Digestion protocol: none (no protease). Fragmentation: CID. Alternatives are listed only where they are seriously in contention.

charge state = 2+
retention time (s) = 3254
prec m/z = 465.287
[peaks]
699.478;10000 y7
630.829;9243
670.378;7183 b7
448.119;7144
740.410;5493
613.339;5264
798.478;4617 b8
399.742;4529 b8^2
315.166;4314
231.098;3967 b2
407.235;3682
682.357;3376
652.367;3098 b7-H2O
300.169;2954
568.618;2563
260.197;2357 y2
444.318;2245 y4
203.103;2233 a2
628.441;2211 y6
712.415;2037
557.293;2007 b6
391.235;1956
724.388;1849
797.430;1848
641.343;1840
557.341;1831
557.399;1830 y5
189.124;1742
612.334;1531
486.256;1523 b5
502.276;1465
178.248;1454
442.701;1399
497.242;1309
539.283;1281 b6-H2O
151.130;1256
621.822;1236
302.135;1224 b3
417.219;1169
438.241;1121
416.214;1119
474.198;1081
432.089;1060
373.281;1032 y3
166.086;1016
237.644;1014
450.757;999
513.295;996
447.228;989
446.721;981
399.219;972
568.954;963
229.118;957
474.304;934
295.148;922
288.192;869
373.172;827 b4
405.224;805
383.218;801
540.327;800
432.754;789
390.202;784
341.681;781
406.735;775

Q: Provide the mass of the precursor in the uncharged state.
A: Applying (m/z − 1.00728) × 2 yields 928.559 Da.

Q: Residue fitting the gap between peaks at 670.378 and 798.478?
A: The spacing of 128.100 matches lysine (K), whose residue mass is 128.095.

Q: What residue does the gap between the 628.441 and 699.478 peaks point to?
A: The match is alanine (A): gap 71.037, residue mass 71.037.

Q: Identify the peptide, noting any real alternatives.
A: TEAALALKL - high

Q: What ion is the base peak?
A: m/z 699.478, ion y7, the last 7 residues (AALALKL), charge 1+.